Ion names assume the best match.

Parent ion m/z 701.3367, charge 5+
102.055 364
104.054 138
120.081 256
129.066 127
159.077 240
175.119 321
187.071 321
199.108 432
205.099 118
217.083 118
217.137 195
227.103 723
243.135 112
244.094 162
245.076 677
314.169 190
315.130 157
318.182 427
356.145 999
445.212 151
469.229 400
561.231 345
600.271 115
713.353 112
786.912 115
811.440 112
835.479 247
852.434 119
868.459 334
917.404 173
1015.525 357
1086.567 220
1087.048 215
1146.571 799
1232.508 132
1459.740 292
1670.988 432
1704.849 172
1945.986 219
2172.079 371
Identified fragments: 175.119 -> y1 | 811.440 -> y6 | 868.459 -> y7 | 1015.525 -> y8 | 1146.571 -> y9 | 1459.740 -> y12 | 786.912 -> y13^2 | 852.434 -> y14^2 | 1945.986 -> y16 | 2172.079 -> y18 | 187.071 -> b2 | 561.231 -> b5 | 917.404 -> b9 | 1232.508 -> b12 | 159.077 -> a2 | 129.066 -> int AG | 199.108 -> int PE-28 | 205.099 -> int FG | 217.083 -> int DE-28 | 227.103 -> int PE | 243.135 -> int EI | 244.094 -> int GAD | 245.076 -> int DE | 314.169 -> int LEA | 315.130 -> int AGAD | 356.145 -> int PEE | 445.212 -> int MLEA | 469.229 -> int PEEI | 600.271 -> int PEEIM | 713.353 -> int PEEIML | 102.055 -> imm. E | 104.054 -> imm. M | 120.081 -> imm. F
Rank 1: DAINM[Oxidation]VEAGADEVPEEIMLEAIMFGHEEIKR 90%
Modifications: oxidation on M5; Calculated monoisotopic mass: 3501.6466 Da; Precursor mass error: +0.1 ppm; Intensity explained: 83%; Source protein: Polyribonucleotide nucleotidyltransferase (pnp, P50849); Location: 184-214; Taxon: Bacillus subtilis; Observed mass: 3501.647 Da

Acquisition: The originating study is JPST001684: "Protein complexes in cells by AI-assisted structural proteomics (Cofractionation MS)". Biological source: Bacillus subtilis subsp. subtilis str. 168. Sample details: strain: 168. The digest was prepared with trypsin. Spectrometer: Q Exactive.